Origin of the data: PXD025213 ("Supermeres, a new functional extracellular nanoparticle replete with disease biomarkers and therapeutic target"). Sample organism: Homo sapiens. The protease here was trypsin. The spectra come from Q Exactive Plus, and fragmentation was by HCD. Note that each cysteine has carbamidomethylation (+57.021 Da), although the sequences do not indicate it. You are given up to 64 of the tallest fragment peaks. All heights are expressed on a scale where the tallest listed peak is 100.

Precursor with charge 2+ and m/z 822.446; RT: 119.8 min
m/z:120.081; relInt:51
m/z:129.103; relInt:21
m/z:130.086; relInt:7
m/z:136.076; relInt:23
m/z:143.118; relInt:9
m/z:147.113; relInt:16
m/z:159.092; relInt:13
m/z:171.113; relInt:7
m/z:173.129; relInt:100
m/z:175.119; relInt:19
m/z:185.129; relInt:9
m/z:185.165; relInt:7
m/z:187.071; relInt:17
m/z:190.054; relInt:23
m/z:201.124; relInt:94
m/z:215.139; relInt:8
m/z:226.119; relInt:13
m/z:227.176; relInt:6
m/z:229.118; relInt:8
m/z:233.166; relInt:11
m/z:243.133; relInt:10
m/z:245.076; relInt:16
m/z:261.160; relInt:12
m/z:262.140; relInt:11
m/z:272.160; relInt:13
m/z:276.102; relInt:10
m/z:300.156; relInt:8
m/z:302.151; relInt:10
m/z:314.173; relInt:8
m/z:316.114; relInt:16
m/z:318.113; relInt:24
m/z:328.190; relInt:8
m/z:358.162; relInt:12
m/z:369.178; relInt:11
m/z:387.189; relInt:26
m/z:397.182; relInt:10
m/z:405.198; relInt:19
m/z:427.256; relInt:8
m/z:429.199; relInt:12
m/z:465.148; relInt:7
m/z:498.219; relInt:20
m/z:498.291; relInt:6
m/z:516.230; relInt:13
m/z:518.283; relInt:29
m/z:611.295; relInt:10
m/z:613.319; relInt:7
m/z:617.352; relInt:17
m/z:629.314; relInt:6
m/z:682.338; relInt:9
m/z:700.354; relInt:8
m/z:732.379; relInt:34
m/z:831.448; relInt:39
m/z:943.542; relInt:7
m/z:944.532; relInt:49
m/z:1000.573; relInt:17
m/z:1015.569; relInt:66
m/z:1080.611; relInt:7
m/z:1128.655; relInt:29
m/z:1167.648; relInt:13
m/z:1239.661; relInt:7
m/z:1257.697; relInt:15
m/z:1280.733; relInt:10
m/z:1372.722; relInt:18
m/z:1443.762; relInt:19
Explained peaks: 147.113 is y1, 262.140 is y2, 405.198 is y3, 518.283 is y4, 617.352 is y5, 732.379 is y6, 831.448 is y7, 944.532 is y8, 1015.569 is y9, 1128.655 is y10, 1257.697 is y11, 1372.722 is y12, 1443.762 is y13, 201.124 is b2, 272.160 is b3, 387.189 is b4, 516.230 is b5, 629.314 is b6, 700.354 is b7, 129.103 is y1-H2O, 130.086 is y1-NH3, 369.178 is b4-H2O, 498.219 is b5-H2O, 682.338 is b7-H2O, 173.129 is a2, 185.129 is LA internal, 187.071 is AD internal, 215.139 is EL-CO internal, 243.133 is EL internal, 245.076 is DE internal, 300.156 is LAD internal, 314.173 is ELA internal, 316.114 is ADE internal, 328.190 is LVD internal, 358.162 is DEL internal, 427.256 is ELAL internal, 429.199 is LADE internal
Sequence: SLADELALVDVLE(me)DK [0.90]
Molecular formula: C72H122N16O27
Calculated mass: 1642.8665 Da
Bonds covered: 13 of 14
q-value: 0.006
From protein: L-lactate dehydrogenase B chain (LDHB, P07195)
Residues: 44-58
Organism: Homo sapiens
Order not fixed by the main ion series: S1-L2